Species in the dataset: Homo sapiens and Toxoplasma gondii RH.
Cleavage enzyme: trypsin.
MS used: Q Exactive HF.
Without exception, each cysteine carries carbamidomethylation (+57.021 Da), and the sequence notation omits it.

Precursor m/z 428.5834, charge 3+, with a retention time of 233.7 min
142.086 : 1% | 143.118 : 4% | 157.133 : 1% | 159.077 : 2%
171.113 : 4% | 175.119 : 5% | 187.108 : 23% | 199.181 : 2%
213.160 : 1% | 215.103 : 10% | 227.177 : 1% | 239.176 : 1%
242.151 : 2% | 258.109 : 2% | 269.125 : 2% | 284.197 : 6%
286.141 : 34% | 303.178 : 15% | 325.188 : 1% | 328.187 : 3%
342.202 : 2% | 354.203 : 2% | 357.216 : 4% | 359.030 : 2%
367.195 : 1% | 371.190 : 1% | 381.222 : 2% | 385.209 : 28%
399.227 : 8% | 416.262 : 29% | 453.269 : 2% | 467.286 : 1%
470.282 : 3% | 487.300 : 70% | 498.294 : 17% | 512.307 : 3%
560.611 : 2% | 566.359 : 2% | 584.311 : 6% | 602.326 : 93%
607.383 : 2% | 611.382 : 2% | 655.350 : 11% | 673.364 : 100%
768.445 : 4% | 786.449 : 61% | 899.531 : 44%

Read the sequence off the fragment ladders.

A precursor at m/z 428.5834 with charge 3+ means a neutral mass of 1282.728 Da.

y-ion series, C-terminus onward, starting at 19.018 (water plus a proton):
y1 175.119: +156.101 = R
y2 303.178: +128.059 = Q
y3 416.262: +113.084 = L/I
y4 487.300: +71.038 = A
y5 602.326: +115.026 = D
y6 673.364: +71.038 = A
y7 786.449: +113.085 = L/I
y8 899.531: +113.082 = L/I
What remains between the final y ion and the whole peptide (MH+)? 384.20 = a gap, left open

From the N-terminus, the b series, with one proton (1.007) as its origin:
b2 215.103: +214.096 = a gap that could be D + V
b3 286.141: +71.038 = A
b4 385.209: +99.068 = V
b5 498.294: +113.085 = L/I
b6 611.382: +113.088 = L/I

That gives <gap 214.096>AVLLADALQR; these steps do not settle the rest. Leu and Ile weigh the same, so both are written L.

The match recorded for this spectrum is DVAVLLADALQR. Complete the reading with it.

214.096 Da is DV, whose residues add up to 214.095.
The peptide's calculated mass is 1282.725 Da.

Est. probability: 0.99
Marked peaks:
143.118 internal VA-CO
171.113 internal VA
175.119 y1
187.108 a2
199.181 internal LL-CO
213.160 internal VL
215.103 b2
227.177 internal LL
242.151 internal LQ
258.109 internal ADA
284.197 internal AVL
286.141 b3
303.178 y2
357.216 a4
367.195 b4-H2O
385.209 b4
416.262 y3
487.300 y4
498.294 b5
584.311 y5-H2O
602.326 y5
611.382 b6
655.350 y6-H2O
673.364 y6
768.445 y7-H2O
786.449 y7
899.531 y8